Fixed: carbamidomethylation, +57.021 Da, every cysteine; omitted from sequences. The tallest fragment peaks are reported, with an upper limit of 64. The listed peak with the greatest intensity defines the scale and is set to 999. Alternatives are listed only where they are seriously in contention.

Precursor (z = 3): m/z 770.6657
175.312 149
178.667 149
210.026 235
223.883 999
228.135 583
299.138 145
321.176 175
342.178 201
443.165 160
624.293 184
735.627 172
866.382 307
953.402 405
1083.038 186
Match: LNNPNSNNSSSNNSNQDTSSSK
Estimated probability: 90%
Not ruled out: none in contention
PTMs: none | Chemical formula: C86H140N32O43 | Calculated monoisotopic mass: 2308.9752 Da | Error: +0.0 ppm | Explained intensity: 49% | Backbone bonds with an ion: 6 of 21 | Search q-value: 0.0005 | Source protein: Nuclear polyadenylated RNA-binding protein 4 (HRP1, Q99383) | Position in protein: 55-76 | Organism: Saccharomyces cerevisiae | Observed mass: 2308.975 Da
Peaks accounted for: 228.135 -> b2, 299.138 -> int PNS, 321.176 -> y3, 342.178 -> b3, 624.293 -> y6, 866.382 -> y8, 953.402 -> y9

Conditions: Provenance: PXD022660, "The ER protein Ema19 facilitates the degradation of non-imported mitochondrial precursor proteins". Species listed for the study: Chlamydomonas reinhardtii and Saccharomyces cerevisiae. Conditions of this sample: material: cell lysate; medium: full medium with 2% glucose; extract: GFP-Trap co-immunoprecipitation, on-bead tryptic digest. Proteins were cut into peptides with trypsin. The peptides were measured on Q Exactive HF. Multiply charged fragments may be listed at their singly charged m/z, since the data were charge-deconvoluted.